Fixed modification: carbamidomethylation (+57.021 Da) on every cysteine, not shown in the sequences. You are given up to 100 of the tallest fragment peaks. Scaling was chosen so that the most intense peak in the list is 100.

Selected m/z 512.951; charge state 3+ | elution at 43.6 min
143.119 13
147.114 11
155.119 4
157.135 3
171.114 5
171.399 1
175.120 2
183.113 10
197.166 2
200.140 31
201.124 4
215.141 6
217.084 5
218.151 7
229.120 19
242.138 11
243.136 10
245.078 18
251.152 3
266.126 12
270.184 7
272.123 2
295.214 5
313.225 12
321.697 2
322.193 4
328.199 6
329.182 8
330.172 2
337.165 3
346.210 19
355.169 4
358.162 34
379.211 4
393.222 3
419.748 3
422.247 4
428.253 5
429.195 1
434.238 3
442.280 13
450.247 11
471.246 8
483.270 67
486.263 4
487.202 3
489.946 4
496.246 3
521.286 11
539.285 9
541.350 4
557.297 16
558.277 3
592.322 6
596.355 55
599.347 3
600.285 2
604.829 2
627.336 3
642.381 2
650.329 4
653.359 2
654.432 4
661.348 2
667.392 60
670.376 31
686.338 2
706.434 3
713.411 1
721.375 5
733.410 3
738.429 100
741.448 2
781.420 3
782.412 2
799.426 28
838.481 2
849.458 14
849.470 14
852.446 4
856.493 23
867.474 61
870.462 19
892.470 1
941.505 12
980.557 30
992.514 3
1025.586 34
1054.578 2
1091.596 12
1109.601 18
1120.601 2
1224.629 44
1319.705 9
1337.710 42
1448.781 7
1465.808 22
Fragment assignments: -
Proposed peptides: none found
Measured neutral mass: 1535.831 Da

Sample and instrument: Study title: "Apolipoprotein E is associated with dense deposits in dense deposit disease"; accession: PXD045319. The sample under study is from Homo sapiens. The sample: material: laser-microdissected glomeruli (FFPE kidney biopsy); clinical group: dense deposit disease. Proteins were subjected to digestion with trypsin.